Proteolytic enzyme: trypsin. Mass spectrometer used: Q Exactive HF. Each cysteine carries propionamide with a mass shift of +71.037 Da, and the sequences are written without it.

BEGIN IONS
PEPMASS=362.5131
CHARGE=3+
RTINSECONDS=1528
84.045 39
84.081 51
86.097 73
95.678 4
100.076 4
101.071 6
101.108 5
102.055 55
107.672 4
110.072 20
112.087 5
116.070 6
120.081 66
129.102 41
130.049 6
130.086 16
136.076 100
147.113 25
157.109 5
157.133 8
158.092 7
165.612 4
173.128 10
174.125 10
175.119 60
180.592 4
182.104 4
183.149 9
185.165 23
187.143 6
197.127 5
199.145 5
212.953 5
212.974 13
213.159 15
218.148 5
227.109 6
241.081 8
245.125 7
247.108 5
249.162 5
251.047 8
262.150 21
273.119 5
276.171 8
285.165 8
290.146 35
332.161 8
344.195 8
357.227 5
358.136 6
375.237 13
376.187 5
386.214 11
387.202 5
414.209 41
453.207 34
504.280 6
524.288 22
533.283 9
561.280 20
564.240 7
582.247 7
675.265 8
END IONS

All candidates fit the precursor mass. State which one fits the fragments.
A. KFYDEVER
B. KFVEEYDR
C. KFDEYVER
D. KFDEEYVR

The answer is B, KFVEEYDR.

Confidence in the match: 99%
Explained peaks: 136.076 (imm(Y)), 120.081 (imm(F)), 175.119 (y1+), 102.055 (imm(E)), 84.081 (imm(K-NH3)), 84.045 (imm(E-H2O)), 290.146 (y2+), 453.207 (y3+), 375.237 (b3+), 276.171 (b2+), 564.240 (y4-H2O+), 582.247 (y4+), 158.092 (y1-NH3+), 504.280 (b4+), 227.109 (y3++), 357.227 (b3-H2O+), 157.109 (y1-H2O+), 273.119 (y2-NH3+), 376.187 (int FVE), 101.108 (a1+), 112.087 (imm(R-NH3))